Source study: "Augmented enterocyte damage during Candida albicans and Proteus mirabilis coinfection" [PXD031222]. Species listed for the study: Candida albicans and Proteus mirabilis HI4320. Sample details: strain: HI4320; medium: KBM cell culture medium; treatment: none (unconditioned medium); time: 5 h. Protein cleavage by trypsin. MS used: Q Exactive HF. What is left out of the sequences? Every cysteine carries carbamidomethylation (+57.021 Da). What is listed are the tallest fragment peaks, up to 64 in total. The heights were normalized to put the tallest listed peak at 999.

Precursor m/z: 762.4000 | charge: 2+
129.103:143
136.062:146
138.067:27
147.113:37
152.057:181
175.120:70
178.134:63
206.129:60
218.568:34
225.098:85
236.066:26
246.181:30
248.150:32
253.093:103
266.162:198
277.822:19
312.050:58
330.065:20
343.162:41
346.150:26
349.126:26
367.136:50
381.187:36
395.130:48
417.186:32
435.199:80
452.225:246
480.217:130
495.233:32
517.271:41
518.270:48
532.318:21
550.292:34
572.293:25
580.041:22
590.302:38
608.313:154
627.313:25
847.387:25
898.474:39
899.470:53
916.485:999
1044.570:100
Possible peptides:
1. LNDHKPTSIGQASR | 90%
Modifications: none
Theoretical neutral mass: 1522.7852 Da
Error: +0.2 ppm
Matched intensity: 65%
Backbone bonds with an ion: 5 of 13
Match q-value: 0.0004
Order not fixed by the main ion series: L1-D3, P6-I9, G10-S13
Fragment assignments:
129.103:143 ?
136.062:146 ?
138.067:27 ?
147.113:37 ?
152.057:181 ?
175.120:70 y1+
178.134:63 ?
206.129:60 ?
218.568:34 ?
225.098:85 int(DH-CO)
236.066:26 ?
246.181:30 ?
248.150:32 ?
253.093:103 int(DH)
266.162:198 int(HK)
277.822:19 ?
312.050:58 ?
330.065:20 ?
343.162:41 b3+
346.150:26 ?
349.126:26 ?
367.136:50 int(NDH)
381.187:36 int(DHK)
395.130:48 ?
417.186:32 ?
435.199:80 ?
452.225:246 a4+
480.217:130 b4+
495.233:32 int(NDHK)
517.271:41 ?
518.270:48 y5+
532.318:21 ?
550.292:34 ?
572.293:25 ?
580.041:22 ?
590.302:38 b5-H2O+
608.313:154 b5+
627.313:25 ?
847.387:25 ?
898.474:39 y9-H2O+
899.470:53 y9-NH3+
916.485:999 y9+
1044.570:100 y10+